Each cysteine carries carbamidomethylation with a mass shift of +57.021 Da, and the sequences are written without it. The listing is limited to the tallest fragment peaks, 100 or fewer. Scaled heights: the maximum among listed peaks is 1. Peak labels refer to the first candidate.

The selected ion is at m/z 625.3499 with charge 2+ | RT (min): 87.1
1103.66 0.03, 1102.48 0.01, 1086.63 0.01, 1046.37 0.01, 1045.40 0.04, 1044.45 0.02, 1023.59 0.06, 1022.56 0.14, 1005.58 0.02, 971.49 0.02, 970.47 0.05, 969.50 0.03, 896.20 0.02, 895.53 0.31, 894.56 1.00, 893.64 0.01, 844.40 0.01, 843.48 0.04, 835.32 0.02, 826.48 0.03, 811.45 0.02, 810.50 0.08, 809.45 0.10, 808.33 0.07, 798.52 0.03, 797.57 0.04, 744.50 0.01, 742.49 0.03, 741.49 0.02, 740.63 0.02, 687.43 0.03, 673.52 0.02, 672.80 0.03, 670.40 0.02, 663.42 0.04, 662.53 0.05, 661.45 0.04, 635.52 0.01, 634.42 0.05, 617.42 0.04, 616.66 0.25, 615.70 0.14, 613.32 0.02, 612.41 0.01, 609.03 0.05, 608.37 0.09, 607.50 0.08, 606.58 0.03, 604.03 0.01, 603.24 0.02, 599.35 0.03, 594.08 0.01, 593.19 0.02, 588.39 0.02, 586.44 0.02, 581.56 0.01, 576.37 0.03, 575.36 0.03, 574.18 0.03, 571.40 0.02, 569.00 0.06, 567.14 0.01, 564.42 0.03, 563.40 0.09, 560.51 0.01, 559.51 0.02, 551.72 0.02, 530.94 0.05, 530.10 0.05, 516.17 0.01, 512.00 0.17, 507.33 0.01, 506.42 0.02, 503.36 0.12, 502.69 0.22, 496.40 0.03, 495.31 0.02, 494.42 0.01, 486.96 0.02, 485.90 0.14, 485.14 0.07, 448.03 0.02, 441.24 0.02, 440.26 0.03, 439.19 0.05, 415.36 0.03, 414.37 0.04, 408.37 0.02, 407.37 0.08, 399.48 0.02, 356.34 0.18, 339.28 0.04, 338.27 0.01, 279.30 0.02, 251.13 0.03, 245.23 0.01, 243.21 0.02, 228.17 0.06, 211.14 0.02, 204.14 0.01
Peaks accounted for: {"y3": 407.37, "y5": 563.40, "y6": 634.42, "y7": 797.57, "y8": 894.56, "y9": 1022.56, "y9++": 512.00, "b2": 228.17, "b3": 356.34, "b6": 687.43, "b8": 843.48, "b10": 1103.66, "y2-NH3": 243.21, "y9-NH3": 1005.58, "b3-NH3": 339.28, "b5-NH3": 599.35, "b8-NH3": 826.48, "prec-H2O++": 616.66, "y3 isotope": 408.37, "y5 isotope": 564.42, "y6 isotope": 635.52, "y7 isotope": 798.52, "b8 isotope": 844.40, "y8 isotope": 895.53, "y9 isotope": 1023.59}
Sequence: LNQPYAGVFLK
Estimated confidence: 0.99
Alternative assignments: none found
Theoretical neutral mass: 1248.6867 Da; Precursor error: -1.1 ppm; Matched intensity: 51%; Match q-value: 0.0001; Residues the ladder does not order: L1-N2, G7-V8, F9-L10

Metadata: Sample species: Magallana gigas. The proteins had been digested by trypsin. Fragmentation method: CID. Fragment masses are of low resolution, good to about 0.5 m/z.